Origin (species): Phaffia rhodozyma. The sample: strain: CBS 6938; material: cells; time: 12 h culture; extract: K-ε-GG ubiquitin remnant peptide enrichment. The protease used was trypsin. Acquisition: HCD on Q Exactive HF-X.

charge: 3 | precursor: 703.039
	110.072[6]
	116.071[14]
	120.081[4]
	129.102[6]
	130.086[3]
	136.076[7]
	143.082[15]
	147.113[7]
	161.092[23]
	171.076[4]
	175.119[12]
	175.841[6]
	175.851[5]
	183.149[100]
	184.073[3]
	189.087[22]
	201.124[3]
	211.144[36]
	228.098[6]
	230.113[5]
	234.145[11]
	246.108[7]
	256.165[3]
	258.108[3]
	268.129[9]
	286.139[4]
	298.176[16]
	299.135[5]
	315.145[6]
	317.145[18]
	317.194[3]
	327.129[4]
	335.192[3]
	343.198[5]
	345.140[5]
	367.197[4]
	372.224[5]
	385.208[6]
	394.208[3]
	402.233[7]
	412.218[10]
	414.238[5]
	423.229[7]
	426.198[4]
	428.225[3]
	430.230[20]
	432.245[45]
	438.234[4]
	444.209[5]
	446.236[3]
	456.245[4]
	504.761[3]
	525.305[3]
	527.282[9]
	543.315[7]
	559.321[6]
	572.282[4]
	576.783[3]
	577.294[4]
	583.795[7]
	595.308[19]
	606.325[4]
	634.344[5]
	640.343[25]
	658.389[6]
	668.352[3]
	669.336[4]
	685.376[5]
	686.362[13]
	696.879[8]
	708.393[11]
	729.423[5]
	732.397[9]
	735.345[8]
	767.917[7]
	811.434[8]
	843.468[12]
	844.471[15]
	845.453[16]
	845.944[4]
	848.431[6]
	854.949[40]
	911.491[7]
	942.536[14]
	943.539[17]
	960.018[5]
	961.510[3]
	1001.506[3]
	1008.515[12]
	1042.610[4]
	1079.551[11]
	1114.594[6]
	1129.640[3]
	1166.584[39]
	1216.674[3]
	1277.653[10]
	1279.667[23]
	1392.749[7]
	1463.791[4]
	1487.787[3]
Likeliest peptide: STPISSAALISAYHLYPTSK
Estimated confidence: 99%
Mods: none; Calculated monoisotopic mass: 2106.0997 Da; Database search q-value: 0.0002; Source protein: Coatomer subunit gamma (A0A0F7SHC2); Position in protein: 145-164; Species: Phaffia rhodozyma; Measured neutral mass: 2106.095 Da
Interpreted peaks: 147.113 y1, 234.145 y2, 335.192 y3, 432.245 y4, 595.308 y5, 708.393 y6, 845.453 y7, 423.229 y7^2, 1008.515 y8, 504.761 y8^2, 1079.551 y9, 1166.584 y10, 583.795 y10^2, 1279.667 y11, 640.343 y11^2, 1392.749 y12, 696.879 y12^2, 1463.791 y13, 732.397 y13^2, 767.917 y14^2, 811.434 y15^2, 854.949 y16^2, 911.491 y17^2, 960.018 y18^2, 189.087 b2, 286.139 b3, 129.102 y1-H2O, 130.086 y1-NH3, 414.238 y4-H2O, 577.294 y5-H2O, 845.944 y16-H2O^2, 171.076 b2-H2O, 268.129 b3-H2O, 161.092 a2, 143.082 AA internal, 183.149 PI-CO internal, 201.124 IS internal, 211.144 PI internal, 228.098 SSA-H2O internal, 230.113 SAA internal, 246.108 SSA internal, 256.165 AAL internal, 298.176 PIS internal, 317.145 SSAA internal, 343.198 SAAL internal, 385.208 PISS internal, 456.245 PISSA internal, 527.282 PISSAA internal, 110.072 imm(H), 136.076 imm(Y)